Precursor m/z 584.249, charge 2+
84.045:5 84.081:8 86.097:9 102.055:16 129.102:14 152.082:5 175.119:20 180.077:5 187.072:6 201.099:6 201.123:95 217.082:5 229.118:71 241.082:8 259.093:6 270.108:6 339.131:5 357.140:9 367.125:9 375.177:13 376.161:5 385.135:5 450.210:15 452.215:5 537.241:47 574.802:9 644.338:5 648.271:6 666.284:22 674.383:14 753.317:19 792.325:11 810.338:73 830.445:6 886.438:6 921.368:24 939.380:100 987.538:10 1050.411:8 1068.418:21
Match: VEEGSESGW(+31.99)R - 90%
Modified residues: dioxidation on W9
Monoisotopic mass: 1166.4840 Da
Matched intensity: 81%
Bonds covered: 8 of 9
Source protein: DUF432 domain-containing protein (NCAV_1319, A0A2K5AS74)
Location: 223-232
Measured neutral mass: 1166.483 Da
Explained peaks: 84.045 [imm E-H2O] | 102.055 [imm E] | 175.119 [y1] | 187.072 [int(EG)] | 201.123 [a2] | 217.082 [int(SE)] | 229.118 [b2] | 241.082 [int(EE-H2O)] | 259.093 [int(EE)] | 375.177 [y2-H2O] | 376.161 [y2-NH3] | 450.210 [y3] | 537.241 [y4] | 648.271 [y5-H2O] | 666.284 [y5] | 753.317 [y6] | 792.325 [y7-H2O] | 810.338 [y7] | 921.368 [y8-H2O] | 939.380 [y8] | 1050.411 [y9-H2O] | 1068.418 [y9]

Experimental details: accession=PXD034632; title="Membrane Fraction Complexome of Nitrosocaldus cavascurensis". Species of origin: Candidatus Nitrosocaldus cavascurensis. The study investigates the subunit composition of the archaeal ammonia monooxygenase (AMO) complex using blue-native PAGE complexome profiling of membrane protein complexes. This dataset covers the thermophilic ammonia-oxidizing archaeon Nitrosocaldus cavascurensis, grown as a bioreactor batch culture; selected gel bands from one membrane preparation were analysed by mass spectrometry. Experimental condition: material: cell membrane fraction; medium: freshwater medium with 1 mM ammonium chloride and 1 mM pyruvate; setting: bioreactor batch culture at 68 °C, pH 7.0; extract: n-dodecyl-beta-D-maltoside solubilized membrane proteins, blue-native PAGE gel bands. The protein sample was treated with trypsin for digestion. Note that the instrument was Q Exactive HF. Peaks come from MaxQuant's processed lists, in which most multiply charged fragments are given as 1+.